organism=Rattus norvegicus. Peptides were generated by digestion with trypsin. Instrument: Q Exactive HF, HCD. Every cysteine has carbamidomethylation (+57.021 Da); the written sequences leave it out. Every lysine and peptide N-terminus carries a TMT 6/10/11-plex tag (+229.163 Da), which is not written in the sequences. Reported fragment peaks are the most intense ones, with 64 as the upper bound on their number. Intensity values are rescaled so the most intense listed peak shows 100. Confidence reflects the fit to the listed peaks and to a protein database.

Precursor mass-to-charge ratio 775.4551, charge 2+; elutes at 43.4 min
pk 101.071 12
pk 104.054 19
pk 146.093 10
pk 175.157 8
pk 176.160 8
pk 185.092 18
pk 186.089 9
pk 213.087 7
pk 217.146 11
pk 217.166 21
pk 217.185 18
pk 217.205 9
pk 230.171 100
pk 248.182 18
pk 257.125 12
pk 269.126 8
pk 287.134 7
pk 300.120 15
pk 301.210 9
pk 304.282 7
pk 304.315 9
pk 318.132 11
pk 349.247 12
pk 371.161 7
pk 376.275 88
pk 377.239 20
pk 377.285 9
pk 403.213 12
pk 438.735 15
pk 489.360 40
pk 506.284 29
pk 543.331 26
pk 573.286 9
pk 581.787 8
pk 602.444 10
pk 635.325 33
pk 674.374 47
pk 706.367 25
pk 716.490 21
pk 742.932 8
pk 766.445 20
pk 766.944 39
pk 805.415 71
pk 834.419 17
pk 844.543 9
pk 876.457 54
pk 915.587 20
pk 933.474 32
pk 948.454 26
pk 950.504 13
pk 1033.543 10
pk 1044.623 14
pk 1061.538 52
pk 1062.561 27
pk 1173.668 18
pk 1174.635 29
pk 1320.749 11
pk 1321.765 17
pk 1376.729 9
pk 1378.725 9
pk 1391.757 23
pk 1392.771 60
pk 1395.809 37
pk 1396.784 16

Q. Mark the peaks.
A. 230.171 = intact tag, 376.275 = y1, 1061.538 = b7, 489.360 = y2, 766.944 = p-NH3 2+, 635.325 = b3, 506.284 = b2, 1174.635 = b8, 948.454 = b6, 706.367 = b4, 716.490 = y4, 915.587 = y6, 766.445 = p-H2O 2+, 377.239 = b1, 1173.668 = y8, 834.419 = b5, 1044.623 = y7, 349.247 = a1, 101.071 = Q immonium, 602.444 = y3, 844.543 = y5

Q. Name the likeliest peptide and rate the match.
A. FEEAQNILK (prob. 0.99)

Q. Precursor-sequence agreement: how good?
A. The error is +2.5 ppm relative to the theoretical m/z of 775.4531.

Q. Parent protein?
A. E3 SUMO-protein ligase RanBP2 (Ranbp2, A0A8I5YC36), residues 1292 to 1300.

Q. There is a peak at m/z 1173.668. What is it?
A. Peak m/z 1173.668 -> y8: the last 8 residues (EEAQNILK), charge 1+.

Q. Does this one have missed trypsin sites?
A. No missed sites.